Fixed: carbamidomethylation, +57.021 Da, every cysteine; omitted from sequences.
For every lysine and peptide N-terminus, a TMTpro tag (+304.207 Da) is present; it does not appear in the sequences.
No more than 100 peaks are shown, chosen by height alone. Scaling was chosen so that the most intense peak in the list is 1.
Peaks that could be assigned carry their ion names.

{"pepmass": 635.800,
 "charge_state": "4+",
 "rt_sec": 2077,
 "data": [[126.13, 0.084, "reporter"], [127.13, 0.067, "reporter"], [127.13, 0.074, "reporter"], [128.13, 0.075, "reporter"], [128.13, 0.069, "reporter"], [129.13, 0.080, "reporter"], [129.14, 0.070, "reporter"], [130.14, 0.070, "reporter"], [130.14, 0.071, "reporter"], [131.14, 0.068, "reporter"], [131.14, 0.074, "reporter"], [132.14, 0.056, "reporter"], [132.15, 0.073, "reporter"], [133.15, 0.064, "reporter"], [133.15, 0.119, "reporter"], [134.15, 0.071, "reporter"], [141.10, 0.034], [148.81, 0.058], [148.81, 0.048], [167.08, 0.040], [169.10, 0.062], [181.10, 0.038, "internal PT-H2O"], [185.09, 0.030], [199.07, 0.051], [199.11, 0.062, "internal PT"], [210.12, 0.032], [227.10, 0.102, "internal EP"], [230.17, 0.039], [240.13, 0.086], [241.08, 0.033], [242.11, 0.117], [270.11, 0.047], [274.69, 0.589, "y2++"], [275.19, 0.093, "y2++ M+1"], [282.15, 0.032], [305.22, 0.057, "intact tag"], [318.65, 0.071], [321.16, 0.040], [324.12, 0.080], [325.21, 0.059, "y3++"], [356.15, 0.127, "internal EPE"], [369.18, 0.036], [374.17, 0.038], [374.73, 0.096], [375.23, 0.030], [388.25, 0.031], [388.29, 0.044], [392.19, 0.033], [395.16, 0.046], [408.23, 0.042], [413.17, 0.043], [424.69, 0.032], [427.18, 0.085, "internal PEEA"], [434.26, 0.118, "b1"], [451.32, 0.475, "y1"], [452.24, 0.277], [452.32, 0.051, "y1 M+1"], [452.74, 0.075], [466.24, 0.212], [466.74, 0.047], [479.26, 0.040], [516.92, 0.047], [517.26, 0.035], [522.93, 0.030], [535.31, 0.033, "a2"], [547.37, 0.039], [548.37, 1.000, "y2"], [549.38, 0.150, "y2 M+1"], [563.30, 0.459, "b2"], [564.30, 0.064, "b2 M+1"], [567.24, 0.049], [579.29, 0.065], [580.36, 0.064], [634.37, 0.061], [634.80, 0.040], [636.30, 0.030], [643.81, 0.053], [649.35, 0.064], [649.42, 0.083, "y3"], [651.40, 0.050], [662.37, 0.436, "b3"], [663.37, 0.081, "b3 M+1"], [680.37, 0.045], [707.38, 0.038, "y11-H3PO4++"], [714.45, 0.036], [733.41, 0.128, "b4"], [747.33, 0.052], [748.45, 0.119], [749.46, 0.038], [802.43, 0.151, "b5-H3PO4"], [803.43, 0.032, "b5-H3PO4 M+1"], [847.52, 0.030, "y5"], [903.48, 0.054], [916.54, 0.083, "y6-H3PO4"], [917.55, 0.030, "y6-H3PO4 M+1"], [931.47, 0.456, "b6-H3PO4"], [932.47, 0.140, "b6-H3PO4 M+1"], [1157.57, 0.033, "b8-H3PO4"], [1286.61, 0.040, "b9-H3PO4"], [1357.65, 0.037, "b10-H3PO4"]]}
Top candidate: EEVAS[+79.9663]EPEEAAS[+79.9663]PTTPK 99%
Formula: C90[13C]14H170N20[15N]4O44P2
Calculated monoisotopic mass: 2539.1629 Da
Matched intensity: 69%
Bond coverage: 8 of 16

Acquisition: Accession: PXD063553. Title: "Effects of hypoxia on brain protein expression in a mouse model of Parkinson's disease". The sample is from Mus musculus. The study tests whether chronic continuous hypoxia (11% oxygen) prevents neurodegeneration in a mouse Parkinson's disease model made by intrastriatal injection of alpha-synuclein preformed fibrils, with alpha-synuclein monomer as the control. Substantia nigra proteomes and phosphoproteomes from four groups (monomer or fibril injection, each under normoxia or hypoxia) were quantified by TMTpro multiplexing. Recorded for this sample: strain: C57BL/6J; material: substantia nigra; extract: phosphopeptide enrichment (Fe-NTA); method: TMTpro multiplex, Orbitrap LC-MS/MS; mixed conditions: alpha-synuclein monomer or preformed fibril injection, normoxia (21% oxygen) or hypoxia (11% oxygen). The protease used was trypsin. Fragmentation technique: HCD.